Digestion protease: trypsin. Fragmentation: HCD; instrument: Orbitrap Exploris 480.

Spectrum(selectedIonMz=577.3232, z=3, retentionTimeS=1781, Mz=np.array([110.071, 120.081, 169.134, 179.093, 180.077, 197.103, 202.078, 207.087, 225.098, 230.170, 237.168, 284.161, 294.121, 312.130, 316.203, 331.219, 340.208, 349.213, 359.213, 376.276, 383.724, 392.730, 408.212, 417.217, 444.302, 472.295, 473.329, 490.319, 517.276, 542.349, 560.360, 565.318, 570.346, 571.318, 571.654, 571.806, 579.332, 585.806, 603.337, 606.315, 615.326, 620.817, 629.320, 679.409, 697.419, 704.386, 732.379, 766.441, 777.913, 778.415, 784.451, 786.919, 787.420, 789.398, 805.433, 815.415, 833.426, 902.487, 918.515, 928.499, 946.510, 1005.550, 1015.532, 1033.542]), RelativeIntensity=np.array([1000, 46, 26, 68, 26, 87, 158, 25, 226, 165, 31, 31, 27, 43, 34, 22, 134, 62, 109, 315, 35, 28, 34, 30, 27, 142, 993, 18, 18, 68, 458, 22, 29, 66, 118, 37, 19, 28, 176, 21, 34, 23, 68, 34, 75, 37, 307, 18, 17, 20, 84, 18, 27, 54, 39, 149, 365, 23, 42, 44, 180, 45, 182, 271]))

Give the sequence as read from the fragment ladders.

Precursor (3+) at m/z 577.3232: neutral mass 1728.948 Da.

Reading the y ions from the C-terminus, with water plus a proton (19.018) as the start:
y1 376.276: +357.258 = K(+229.16)
y2 473.329: +97.053 = P
y3 560.360: +87.031 = S
y4 697.419: +137.059 = H
y5 784.451: +87.032 = S
MH+ exceeds the last y ion by 945.50, corresponding to an open gap

b-ion ladder, read starting at the N-terminus, from a single proton (1.007):
b1 359.213: +358.206 = E with the terminal +229.16
b2 472.295: +113.082 = L/I
b3 603.337: +131.042 = M
b4 732.379: +129.042 = E
b5 833.426: +101.047 = T
b6 946.510: +113.084 = L/I
b7 1033.542: +87.032 = S

Calculated mass 1728.949 Da; matched peptide [+229.1629]-EIMETLSHSPK[+229.1629]. Caveat: nothing in these steps tells L from I.

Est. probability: 99%
Peak assignments:
imm H 110.071
y2 473.329
y3 560.360
b5 833.426
y1 376.276
b4 732.379
b7 1033.542
internal-SH 225.098
b7-18 1015.532
b6 946.510
b3 603.337
intact tag 230.170
b5-18 815.415
b2 472.295
y4-18(2+) 340.208
precursor-18(3+) iso1 571.654
b1 359.213
internal-SH-28 197.103
y5 784.451
y4 697.419
b9(2+) 629.320
y3-18 542.349
precursor-18(3+) 571.318
y4(2+) 349.213
a7 1005.550
b6-18 928.499
internal-SHS 312.130
a6 918.515
a5 805.433
a4 704.386
y5-18(2+) 383.724
y4-18 679.409
y2(2+) 237.168
b8(2+) 585.806
y5(2+) 392.730
internal-SHS-18 294.121
a2 444.302
internal-SH-18 207.087
a1 331.219
y5-18 766.441